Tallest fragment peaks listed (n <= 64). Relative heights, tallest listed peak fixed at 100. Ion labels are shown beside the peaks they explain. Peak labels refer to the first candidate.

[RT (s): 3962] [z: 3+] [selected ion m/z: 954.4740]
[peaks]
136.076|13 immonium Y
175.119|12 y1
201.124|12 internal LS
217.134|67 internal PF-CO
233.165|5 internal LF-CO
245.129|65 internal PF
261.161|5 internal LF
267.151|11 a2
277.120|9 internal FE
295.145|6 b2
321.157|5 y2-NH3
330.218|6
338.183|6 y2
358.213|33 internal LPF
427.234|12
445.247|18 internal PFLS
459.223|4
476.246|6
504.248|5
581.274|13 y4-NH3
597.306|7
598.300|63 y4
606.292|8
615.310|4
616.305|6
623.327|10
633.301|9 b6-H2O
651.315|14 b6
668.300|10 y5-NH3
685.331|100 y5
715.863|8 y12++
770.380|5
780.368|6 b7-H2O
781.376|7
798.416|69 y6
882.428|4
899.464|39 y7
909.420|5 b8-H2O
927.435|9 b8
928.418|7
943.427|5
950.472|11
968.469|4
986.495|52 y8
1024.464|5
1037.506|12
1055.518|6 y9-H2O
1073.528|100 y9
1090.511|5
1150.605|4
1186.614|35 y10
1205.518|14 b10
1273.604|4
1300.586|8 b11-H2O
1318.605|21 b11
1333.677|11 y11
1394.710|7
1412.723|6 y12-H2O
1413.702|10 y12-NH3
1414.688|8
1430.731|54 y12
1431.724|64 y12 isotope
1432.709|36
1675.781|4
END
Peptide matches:
1) FFGEGLFEYDLLPFLSSTISPYYR	99%
Chemical formula: C140H193N27O38
Matched intensity: 83%
Source protein: Alpha-crystallin A chain (CRYAA, P02489)
Protein positions: 26-49
Precursor neutral mass: 2860.400 Da
Peptide ends: one end was not made by the enzyme

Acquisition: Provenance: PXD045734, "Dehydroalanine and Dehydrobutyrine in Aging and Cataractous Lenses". Sample species: Homo sapiens. Experimental condition: material: lens fiber cells; extract: urea-insoluble fraction; lens region: inner nucleus. The digestion used trypsin. Fragmentation by HCD; spectra measured on Q Exactive.